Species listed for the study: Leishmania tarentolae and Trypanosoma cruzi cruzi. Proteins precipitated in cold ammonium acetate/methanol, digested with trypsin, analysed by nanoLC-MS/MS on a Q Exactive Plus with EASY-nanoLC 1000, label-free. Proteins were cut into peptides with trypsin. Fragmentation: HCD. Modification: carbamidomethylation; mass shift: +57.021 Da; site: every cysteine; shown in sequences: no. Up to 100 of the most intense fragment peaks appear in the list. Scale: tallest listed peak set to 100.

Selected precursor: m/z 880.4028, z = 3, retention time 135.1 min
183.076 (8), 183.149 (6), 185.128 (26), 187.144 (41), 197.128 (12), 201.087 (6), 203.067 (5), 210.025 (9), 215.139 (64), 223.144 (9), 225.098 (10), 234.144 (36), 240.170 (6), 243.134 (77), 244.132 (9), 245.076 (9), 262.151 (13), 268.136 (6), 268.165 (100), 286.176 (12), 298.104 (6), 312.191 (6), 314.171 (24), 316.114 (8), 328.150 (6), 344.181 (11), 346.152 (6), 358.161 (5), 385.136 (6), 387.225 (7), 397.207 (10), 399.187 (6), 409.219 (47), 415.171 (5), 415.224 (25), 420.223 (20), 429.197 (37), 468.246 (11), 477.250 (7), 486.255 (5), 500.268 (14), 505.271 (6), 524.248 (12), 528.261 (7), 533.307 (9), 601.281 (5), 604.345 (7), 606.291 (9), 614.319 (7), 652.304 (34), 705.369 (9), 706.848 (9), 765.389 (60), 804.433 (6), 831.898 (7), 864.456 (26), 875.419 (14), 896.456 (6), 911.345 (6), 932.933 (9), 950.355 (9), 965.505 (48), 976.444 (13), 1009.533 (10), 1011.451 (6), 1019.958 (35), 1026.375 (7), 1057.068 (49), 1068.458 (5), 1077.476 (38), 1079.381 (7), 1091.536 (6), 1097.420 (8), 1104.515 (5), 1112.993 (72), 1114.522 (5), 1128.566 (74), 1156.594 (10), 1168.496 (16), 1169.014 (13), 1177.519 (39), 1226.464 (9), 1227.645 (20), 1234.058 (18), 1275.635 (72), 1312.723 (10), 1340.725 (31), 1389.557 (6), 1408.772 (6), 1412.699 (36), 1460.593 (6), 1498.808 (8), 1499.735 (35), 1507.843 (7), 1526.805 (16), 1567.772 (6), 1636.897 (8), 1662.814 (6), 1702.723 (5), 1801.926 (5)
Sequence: ATLEADSSDSYSHFYTVLQDFSR
Estimated confidence: near certain
Elemental formula: C116H167N29O42
Calculated monoisotopic mass: 2638.1823 Da
Matched intensity: 70%
Protein: Ribosomal protein S9 (LtaPh_2314400, A0A640KID9)
Location: 255-277
Species: Leishmania tarentolae
Neutral mass: 2638.187 Da
Matched peaks: 262.151 -> y2+ +SR, 409.219 -> y3+ +F, 524.248 -> y4+ +D, 652.304 -> y5+ +Q, 765.389 -> y6+ +L, 864.456 -> y7+ +V, 965.505 -> y8+ +T, 1128.566 -> y9+ +Y, 1275.635 -> y10+ +F, 1412.699 -> y11+ +H, 706.848 -> y11++, 1499.735 -> y12+ +S, 831.898 -> y13++ +Y, 875.419 -> y14++ +S, 932.933 -> y15++ +D, 976.444 -> y16++ +S, 1019.958 -> y17++ +S, 1077.476 -> y18++ +D, 1112.993 -> y19++ +A, 1177.519 -> y20++ +E, 1234.058 -> y21++ +L, 286.176 -> b3+ +ATL, 415.224 -> b4+ +E, 486.255 -> b5+ +A, 601.281 -> b6+ +D, 1011.451 -> y17-NH3++, 1068.458 -> y18-H2O++, 1168.496 -> y20-H2O++, 1169.014 -> y20-NH3++, 268.165 -> b3-H2O+, 397.207 -> b4-H2O+, 468.246 -> b5-H2O+, 387.225 -> a4+, 183.076 -> EA-H2O internal, 187.144 -> TL-CO internal, 197.128 -> TL-H2O internal, 201.087 -> EA internal, 203.067 -> DS internal, 215.139 -> TL internal, 225.098 -> SH internal, 243.134 -> LE internal, 298.104 -> EAD-H2O internal, 314.171 -> LEA internal, 316.114 -> EAD internal, 344.181 -> TLE internal, 429.197 -> LEAD internal